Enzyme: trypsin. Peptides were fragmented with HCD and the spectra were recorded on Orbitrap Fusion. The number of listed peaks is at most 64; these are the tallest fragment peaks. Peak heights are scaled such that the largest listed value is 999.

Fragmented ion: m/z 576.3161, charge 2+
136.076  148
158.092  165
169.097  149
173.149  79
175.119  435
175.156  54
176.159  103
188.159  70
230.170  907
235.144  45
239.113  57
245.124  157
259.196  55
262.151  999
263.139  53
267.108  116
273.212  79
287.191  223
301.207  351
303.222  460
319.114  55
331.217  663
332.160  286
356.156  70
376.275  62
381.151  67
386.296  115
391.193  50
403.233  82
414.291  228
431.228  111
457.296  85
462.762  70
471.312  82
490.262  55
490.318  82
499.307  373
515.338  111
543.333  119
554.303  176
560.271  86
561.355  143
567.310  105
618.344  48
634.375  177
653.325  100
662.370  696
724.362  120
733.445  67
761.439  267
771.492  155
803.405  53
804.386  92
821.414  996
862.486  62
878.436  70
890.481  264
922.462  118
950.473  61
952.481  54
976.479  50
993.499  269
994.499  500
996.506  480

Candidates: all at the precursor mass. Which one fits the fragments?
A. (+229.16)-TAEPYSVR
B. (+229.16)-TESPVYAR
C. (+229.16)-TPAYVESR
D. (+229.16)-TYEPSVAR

C - (+229.16)-TPAYVESR. The number of matched b and y ions is 4 for A, 3 for B, 12 for C and 3 for D.

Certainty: secure, 99%
Fragment ions:
* 136.076 = immonium Y
* 158.092 = y1-NH3
* 169.097 = internal-PA
* 175.119 = y1
* 230.170 = tag ion
* 235.144 = internal-YV-CO
* 245.124 = y2-NH3
* 262.151 = y2
* 263.139 = internal-YV
* 303.222 = a1
* 331.217 = b1
* 332.160 = internal-PAY
* 391.193 = y3
* 431.228 = internal-PAYV
* 471.312 = a3
* 490.262 = y4
* 499.307 = b3
* 560.271 = internal-PAYVE
* 567.310 = parent-H2O^2+
* 634.375 = a4
* 653.325 = y5
* 662.370 = b4
* 724.362 = y6
* 733.445 = a5
* 761.439 = b5
* 803.405 = y7-H2O
* 804.386 = y7-NH3
* 821.414 = y7
* 862.486 = a6
* 890.481 = b6